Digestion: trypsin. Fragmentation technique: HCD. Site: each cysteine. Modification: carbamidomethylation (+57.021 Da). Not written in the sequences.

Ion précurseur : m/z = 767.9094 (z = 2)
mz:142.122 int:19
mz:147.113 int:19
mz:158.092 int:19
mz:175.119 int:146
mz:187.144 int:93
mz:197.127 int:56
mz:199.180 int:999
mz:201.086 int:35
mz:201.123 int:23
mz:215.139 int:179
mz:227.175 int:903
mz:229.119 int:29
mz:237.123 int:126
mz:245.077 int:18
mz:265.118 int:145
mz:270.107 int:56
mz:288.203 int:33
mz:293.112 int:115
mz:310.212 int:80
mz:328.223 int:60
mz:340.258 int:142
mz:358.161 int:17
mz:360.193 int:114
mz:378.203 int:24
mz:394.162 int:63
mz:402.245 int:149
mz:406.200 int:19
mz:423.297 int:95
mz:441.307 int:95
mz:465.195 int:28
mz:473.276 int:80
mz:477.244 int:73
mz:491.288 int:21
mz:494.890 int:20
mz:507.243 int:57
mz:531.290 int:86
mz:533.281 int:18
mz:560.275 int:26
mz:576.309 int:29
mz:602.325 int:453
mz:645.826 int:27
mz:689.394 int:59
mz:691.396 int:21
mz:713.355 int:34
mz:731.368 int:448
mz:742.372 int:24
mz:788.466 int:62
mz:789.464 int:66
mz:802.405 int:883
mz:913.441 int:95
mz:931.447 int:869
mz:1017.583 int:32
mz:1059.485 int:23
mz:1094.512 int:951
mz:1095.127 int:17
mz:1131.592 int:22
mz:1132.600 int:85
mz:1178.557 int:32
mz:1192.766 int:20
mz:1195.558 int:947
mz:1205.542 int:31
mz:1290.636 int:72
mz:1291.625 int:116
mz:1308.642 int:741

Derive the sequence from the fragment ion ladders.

The 2+ precursor ion, m/z 767.9094, has neutral mass 1533.804 Da.

y-ion series, C-terminus onward, starting at 19.018 (water plus a proton):
y1 175.119: +156.101 = R
y2 288.203: +113.084 = L/I
y3 402.245: +114.042 = N
y4 531.290: +129.045 = E
y5 602.325: +71.035 = A
y6 731.368: +129.043 = E
y7 802.405: +71.037 = A
y8 931.447: +129.042 = E
y9 1094.512: +163.065 = Y
y10 1195.558: +101.046 = T
y11 1308.642: +113.084 = L/I
How far from the last y ion to MH+? 226.17 = possibly L/I + L/I

b ions in order from the N-terminus, measured from a proton (1.007):
b2 227.175: +226.168 = possibly L/I + L/I
b3 340.258: +113.083 = L/I
b4 441.307: +101.049 = T

The steps fix [gap 226.168]LTYEAEAENLR, where a mass stands for residues that they leave open. L = Leu or Ile.

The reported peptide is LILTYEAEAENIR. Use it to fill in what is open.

226.168: LI, 226.168 by calculation
Its calculated mass is 1533.804 Da, and the precursor gives 1533.804.

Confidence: secure, 99%
Marked peaks:
175.12	y1
288.20	y2
402.25	y3
531.29	y4
602.33	y5
731.37	y6
802.41	y7
931.45	y8
1094.51	y9
1195.56	y10
1308.64	y11
227.18	b2
340.26	b3
441.31	b4
158.09	y1-NH3
713.36	y6-H2O
913.44	y8-H2O
1290.64	y11-H2O
1291.63	y11-NH3
645.83	y11-H2O(2+)
423.30	b4-H2O
199.18	a2
187.14	internal LT-CO
197.13	internal LT-H2O
201.09	internal EA
215.14	internal LT
237.12	internal TY-CO
265.12	internal TY
293.11	internal YE
310.21	internal ILT-H2O
328.22	internal ILT
360.19	internal LTY-H2O
378.20	internal LTY
394.16	internal TYE
465.20	internal TYEA
491.29	internal ILTY
507.24	internal LTYE
Further peaks fit a co-eluting peptide: ASEIDEVVLVGGSTR (2+), giving y5 477.24, y6 576.31, y7 689.39, y8 788.47, y11 1131.59